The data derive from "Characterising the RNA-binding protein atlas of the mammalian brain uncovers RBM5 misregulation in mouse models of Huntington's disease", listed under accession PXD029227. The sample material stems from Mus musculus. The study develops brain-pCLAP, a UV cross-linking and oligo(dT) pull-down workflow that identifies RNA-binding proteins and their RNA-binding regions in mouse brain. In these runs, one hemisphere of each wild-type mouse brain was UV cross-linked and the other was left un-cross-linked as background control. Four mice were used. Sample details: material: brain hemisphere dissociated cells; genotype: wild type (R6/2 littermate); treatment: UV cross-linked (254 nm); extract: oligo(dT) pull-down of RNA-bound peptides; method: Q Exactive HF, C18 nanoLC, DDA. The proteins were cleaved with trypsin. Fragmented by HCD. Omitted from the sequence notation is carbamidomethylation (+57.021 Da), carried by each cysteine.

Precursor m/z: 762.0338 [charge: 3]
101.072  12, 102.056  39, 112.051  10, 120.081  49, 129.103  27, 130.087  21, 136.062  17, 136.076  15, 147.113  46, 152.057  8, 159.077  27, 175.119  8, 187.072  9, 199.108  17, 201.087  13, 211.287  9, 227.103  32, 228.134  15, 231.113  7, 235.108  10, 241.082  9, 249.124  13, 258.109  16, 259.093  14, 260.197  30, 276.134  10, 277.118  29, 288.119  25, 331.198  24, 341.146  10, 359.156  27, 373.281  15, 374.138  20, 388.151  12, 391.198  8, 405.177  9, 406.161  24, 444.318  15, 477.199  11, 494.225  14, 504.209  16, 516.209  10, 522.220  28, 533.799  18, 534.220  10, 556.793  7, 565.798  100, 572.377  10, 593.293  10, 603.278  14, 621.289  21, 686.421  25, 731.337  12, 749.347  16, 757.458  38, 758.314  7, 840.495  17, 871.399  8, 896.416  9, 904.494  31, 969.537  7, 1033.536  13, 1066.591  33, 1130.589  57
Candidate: TGEAYVQFEEPEM[+15.9949]ANQALLK
Certainty: 99%
Elemental formula: C100H154N24O35S
Calculated monoisotopic mass: 2283.0729 Da
Error: +2.9 ppm
Bonds covered: 17 of 19
Species: Mus musculus
Precursor neutral mass: 2283.080 Da
Order taken from the database: T1-G2
Annotated peaks:
147.11	y1
260.20	y2
373.28	y3
444.32	y4
572.38	y5
686.42	y6
757.46	y7
904.49	y8
1033.54	y9
1130.59	y10
565.80	y10^2
159.08	b2
288.12	b3
359.16	b4
522.22	b5
621.29	b6
749.35	b7
896.42	b8
129.10	y1-H2O
130.09	y1-NH3
840.50	y8-CH4SO
969.54	y9-CH4SO
1066.59	y10-CH4SO
533.80	y10-CH4SO^2
556.79	y10-H2O^2
341.15	b4-H2O
504.21	b5-H2O
603.28	b6-H2O
731.34	b7-H2O
494.23	a5
593.29	a6
187.07	int GE
199.11	int EP-CO
201.09	int EA
227.10	int EP
228.13	int VQ
235.11	int AY
241.08	int EE-H2O
249.12	int FE-CO
258.11	int GEA
259.09	int EE
276.13	int QF
277.12	int FE
374.14	int PEM[+15.9949]
388.15	int FEE-H2O
391.20	int YVQ
405.18	int QFE
406.16	int FEE
534.22	int QFEE
101.07	immonium Q
102.06	immonium E
120.08	immonium F
136.08	immonium Y